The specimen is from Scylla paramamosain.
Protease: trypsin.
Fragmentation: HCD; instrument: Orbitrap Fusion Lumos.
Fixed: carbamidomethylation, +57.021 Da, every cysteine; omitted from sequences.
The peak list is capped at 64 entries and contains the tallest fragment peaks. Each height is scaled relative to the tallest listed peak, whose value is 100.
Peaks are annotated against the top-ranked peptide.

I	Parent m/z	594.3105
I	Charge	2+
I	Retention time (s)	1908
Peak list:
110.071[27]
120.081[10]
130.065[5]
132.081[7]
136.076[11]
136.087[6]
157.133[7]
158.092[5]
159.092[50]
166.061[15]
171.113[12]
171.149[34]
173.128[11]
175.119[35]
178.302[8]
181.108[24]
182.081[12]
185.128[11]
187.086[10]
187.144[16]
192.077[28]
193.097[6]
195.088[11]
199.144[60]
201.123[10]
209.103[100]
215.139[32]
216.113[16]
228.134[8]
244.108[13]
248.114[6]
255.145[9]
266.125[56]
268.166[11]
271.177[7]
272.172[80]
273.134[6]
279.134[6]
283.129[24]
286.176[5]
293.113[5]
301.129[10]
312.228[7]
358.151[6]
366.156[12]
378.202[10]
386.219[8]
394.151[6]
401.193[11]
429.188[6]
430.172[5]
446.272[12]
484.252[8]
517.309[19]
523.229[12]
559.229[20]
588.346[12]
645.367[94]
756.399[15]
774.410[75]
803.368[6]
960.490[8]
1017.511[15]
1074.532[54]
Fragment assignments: {"175.119": "y1 +R", "446.272": "y4 +SAI", "517.309": "y5 +A", "588.346": "y6 +A", "645.367": "y7 +G", "774.410": "y8 +E", "960.490": "y9 +W", "1017.511": "y10 +G", "1074.532": "y11 +G", "171.113": "b2 +IG", "228.134": "b3 +G", "158.092": "y1-17", "271.177": "y2-17", "756.399": "y8-18", "301.129": "int. GGW", "430.172": "int. GGWE", "159.092": "immonium W"}
Putative peptide: IGGWEGAASAIR
Est. probability: 99%
Modifications: none
Precursor mass error: -2.5 ppm
Explained intensity: 35%
Precursor neutral mass: 1186.606 Da
Peptide ends: one end was not made by the enzyme